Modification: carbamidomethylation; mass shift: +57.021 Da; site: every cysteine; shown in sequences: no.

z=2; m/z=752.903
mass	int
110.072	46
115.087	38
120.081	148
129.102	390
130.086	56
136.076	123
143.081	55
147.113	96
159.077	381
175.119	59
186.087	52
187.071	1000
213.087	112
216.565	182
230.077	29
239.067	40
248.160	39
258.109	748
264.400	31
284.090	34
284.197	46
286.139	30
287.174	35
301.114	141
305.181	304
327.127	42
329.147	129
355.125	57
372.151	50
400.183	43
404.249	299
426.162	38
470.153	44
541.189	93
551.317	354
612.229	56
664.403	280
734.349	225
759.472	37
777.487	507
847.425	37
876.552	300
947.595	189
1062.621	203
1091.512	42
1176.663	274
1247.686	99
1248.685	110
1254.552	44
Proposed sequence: DAAANDAVILFVGTK (0.99)
Modifications: none; Formula: C67H109N17O22; Intensity explained: 86%; Backbone bonds with an ion: 13 of 14; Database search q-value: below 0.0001; Protein: Small ribosomal subunit protein uS2 (rpsB, Q8DS11); Observed mass: 1503.791 Da
Marked peaks: 115.087 is internal AA-CO; 120.081 is Imm-F; 129.102 is y(1)-H2O; 130.086 is y(1)-NH3; 143.081 is internal AA; 147.113 is y(1); 159.077 is a(2); 186.087 is internal AN; 187.071 is b(2); 230.077 is internal ND; 248.160 is y(2); 258.109 is b(3); 284.197 is internal AVI; 286.139 is internal DAV; 287.174 is y(3)-H2O; 301.114 is internal AND; 305.181 is y(3); 329.147 is b(4); 372.151 is internal AAND; 400.183 is internal NDAV; 404.249 is y(4); 426.162 is b(5)-NH3; 541.189 is b(6)-NH3; 551.317 is y(5); 612.229 is b(7)-NH3; 664.403 is y(6); 759.472 is y(7)-H2O; 777.487 is y(7); 876.552 is y(8); 947.595 is y(9); 1062.621 is y(10); 1176.663 is y(11); 1247.686 is y(12); 1248.685 is y(12) M+1

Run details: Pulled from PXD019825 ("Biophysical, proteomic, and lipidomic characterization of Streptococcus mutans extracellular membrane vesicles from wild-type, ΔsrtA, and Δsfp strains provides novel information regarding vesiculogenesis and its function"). Source species: Streptococcus mutans serotype C. The sample: material: cytoplasmic membrane; medium: Terleckyj defined medium; genotype: srtA deletion. Proteolytic enzyme: trypsin. The peptides were measured on Q Exactive HF.